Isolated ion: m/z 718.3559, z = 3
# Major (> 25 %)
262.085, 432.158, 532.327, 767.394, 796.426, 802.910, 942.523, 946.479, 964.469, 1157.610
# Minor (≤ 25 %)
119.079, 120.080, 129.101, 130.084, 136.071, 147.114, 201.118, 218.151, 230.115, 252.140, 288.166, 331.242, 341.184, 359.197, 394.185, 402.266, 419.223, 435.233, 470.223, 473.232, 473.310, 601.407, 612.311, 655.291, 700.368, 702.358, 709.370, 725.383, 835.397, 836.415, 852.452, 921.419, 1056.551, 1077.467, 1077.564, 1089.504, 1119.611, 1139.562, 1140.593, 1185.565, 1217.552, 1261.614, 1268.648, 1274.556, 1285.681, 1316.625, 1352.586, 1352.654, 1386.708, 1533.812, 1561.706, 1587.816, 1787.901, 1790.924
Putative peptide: TC(+57.02)TSVAFTQTNPEDKAALAK
Probability correct: 99%
PTMs: carbamidomethylation on C2 | Molecular formula: C91H149N25O33S | Calculated monoisotopic mass: 2152.0470 Da | Precursor error: -0.5 ppm | Explained intensity: 52% | Bonds covered: 15 of 19 | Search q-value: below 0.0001 | Measured neutral mass: 2152.046 Da
Fragment ions:
Imm-F: 120.08
y1-H2O: 129.10
y1-NH3: 130.08
y1: 147.11
y2: 218.15
internal TQ: 230.12
b2: 262.09
y4: 402.27
b4-H2O: 432.16
internal PEDK: 470.22
y5: 473.31
y6: 601.41
y14++: 767.39
y15++: 802.91
y16++: 852.45
y9: 942.52
y18++: 946.48
y10: 1056.55
y11-NH3: 1140.59
y11: 1157.61
y12-NH3: 1268.65
y12: 1285.68
y13: 1386.71
y14: 1533.81
y15-NH3: 1587.82
y17: 1790.92

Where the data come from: The specimen is from Cyprinus carpio. The study examines how common carp skin mucus proteins change after exposure to the ciliate parasite Ichthyophthirius multifiliis. Fish were exposed by cohabitation with naturally infected gourami, and their skin mucus was sampled at 1 and 9 days post-exposure, alongside non-exposed controls (3 fish per group). Sample details: material: skin mucus; treatment: Ichthyophthirius multifiliis exposure by cohabitation; time: 9 days post-exposure; group: exposed 9 days. Protein cleavage by trypsin. The spectra were recorded on TripleTOF 5600.